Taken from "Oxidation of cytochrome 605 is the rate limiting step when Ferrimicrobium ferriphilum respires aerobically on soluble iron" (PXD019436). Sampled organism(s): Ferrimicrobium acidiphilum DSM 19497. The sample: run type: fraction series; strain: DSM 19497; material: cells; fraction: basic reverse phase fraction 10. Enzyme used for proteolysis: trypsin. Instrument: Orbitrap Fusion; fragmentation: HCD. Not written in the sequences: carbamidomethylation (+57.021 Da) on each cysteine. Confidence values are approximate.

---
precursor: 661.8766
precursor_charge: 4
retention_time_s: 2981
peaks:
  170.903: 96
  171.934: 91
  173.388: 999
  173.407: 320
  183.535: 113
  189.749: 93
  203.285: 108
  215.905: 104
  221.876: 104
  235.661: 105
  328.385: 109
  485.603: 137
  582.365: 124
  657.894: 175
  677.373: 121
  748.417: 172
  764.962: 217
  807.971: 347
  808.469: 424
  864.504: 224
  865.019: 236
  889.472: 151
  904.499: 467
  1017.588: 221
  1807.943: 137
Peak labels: 904.499 -> y10, 808.469 -> y17²⁺+i, 807.971 -> y17²⁺, 864.504 -> y18²⁺, 1017.588 -> y11, 657.894 -> y14²⁺, 748.417 -> y8, 677.373 -> y7
Hits:
  AAVFGVSDGLLSNVALILGVAGAHPAPK [90%]
Modified residues: none
Theoretical neutral mass: 2643.4748 Da
Explained intensity: 40%
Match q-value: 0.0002
From protein: VIT family protein (FEAC_13680, A0A0D8FUT4)
Residues: 46-73
Observed mass: 2643.477 Da
Residues the ladder does not order: A1-L10, S12-V14, A15-I17, G19-V20, G22-K28